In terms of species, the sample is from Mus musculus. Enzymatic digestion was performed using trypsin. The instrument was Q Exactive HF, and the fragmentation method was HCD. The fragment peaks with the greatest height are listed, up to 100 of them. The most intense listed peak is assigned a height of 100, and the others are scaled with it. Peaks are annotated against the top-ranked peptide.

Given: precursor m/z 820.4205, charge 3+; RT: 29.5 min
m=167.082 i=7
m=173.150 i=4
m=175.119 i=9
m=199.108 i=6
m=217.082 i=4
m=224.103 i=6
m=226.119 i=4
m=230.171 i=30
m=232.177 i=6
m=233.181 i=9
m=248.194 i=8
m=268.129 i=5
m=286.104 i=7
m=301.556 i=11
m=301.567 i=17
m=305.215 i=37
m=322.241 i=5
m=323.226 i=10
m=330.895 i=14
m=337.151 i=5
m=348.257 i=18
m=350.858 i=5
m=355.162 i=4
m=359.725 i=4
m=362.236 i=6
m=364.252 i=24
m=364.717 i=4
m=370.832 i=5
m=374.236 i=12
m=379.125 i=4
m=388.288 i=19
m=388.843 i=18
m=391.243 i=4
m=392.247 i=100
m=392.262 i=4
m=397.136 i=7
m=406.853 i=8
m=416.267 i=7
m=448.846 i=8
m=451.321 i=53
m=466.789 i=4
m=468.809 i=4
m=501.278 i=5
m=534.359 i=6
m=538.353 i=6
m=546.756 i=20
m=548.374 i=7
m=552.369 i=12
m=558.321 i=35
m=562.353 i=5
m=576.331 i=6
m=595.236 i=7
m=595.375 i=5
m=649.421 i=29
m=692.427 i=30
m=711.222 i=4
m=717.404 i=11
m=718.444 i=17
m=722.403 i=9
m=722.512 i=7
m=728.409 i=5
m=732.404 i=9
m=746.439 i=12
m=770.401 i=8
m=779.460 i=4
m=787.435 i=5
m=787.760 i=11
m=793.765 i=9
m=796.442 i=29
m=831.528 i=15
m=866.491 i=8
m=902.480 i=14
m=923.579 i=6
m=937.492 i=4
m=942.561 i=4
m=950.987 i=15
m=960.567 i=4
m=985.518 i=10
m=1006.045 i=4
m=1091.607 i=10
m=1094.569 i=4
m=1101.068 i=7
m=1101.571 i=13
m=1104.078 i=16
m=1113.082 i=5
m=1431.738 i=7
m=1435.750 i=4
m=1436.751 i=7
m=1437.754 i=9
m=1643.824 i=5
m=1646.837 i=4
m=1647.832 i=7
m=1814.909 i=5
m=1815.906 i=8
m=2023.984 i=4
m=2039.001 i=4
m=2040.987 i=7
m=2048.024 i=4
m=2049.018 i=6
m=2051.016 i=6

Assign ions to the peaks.
- 451.321: y1 +K[+304.2071]
- 538.353: y2 +S
- 595.375: y3 +G
- 692.427: y4 +P
- 779.460: y5 +S
- 866.491: y6 +S
- 1091.607: y8 +PQ
- 796.442: y13^2
- 902.480: y15^2 +PD
- 392.247: b1 +[+304.2071]-S
- 787.435: y13-H2O^2
- 985.518: y17-H3PO4^2
- 558.321: b3-H3PO4
- 770.401: b5-H3PO4
- 364.252: a1
- 787.760: prec-H3PO4^3
- 305.215: cleaved tag

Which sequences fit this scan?
[+304.2071]-SPS[+79.9663]PDSVASRPQSSPGSK[+304.2071]
ID confidence: probable
Close rivals: nothing close